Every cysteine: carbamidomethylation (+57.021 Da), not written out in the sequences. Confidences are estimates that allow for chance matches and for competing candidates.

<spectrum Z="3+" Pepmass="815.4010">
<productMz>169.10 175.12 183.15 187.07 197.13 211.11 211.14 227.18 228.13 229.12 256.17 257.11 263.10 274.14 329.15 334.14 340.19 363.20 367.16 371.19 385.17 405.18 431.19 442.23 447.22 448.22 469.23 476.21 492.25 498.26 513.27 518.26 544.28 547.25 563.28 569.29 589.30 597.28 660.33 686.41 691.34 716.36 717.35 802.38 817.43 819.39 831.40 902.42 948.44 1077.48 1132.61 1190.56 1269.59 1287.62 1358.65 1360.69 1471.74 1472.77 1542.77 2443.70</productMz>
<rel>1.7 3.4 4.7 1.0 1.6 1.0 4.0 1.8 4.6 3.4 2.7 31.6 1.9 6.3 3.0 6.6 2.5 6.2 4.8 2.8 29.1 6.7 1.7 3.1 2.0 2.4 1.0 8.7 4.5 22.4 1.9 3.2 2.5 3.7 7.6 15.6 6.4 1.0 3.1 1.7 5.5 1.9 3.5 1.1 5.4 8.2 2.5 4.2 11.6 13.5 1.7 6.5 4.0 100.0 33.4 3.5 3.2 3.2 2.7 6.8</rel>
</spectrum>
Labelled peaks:
175.12,y1
363.20,y3
492.25,y4
563.28,y5
691.34,y6
819.39,y7
948.44,y8
1077.48,y9
1190.56,y10
1287.62,y11
1358.65,y12
1471.74,y13
1542.77,y14
257.11,b2
385.17,b3
498.26,b4
569.29,b5
716.36,b6
831.40,b7
902.42,b8
802.38,y7-NH3
367.16,b3-H2O
229.12,a2
169.10,int. AP
183.15,int. PL-CO
187.07,int. DA
211.14,int. PL
228.13,int. VQ
256.17,int. AAI
263.10,int. FD
329.15,int. QAE
334.14,int. AFD
340.19,int. PLE
371.19,int. DAAI
405.18,int. AFDA
447.22,int. IAFD
469.23,int. PLEE
597.28,int. PLEEQ
Call: (+27.99)-EVQIAFDAAIAPLEEQQAESTR [good, 90%]
Precursor mass error: -2.3 ppm
Cleavages seen: 19 of 21
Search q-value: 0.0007
Protein: GB1/RHD3-type G domain-containing protein (SEY1, A0A8S8ZF01)
Precursor neutral mass: 2443.181 Da

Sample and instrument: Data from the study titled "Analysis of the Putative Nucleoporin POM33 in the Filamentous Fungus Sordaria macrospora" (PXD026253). The sample comes from Sordaria macrospora. The sample: material: mycelium; medium: biomalt maize medium (BMM), liquid; time: 3 days growth; extract: anti-TagRFP-T pulldown, in-gel tryptic digest. Proteolytic enzyme: trypsin. Instrument for these spectra: Q Exactive HF. The software merged each recognised isotope cluster into one peak at charge 1.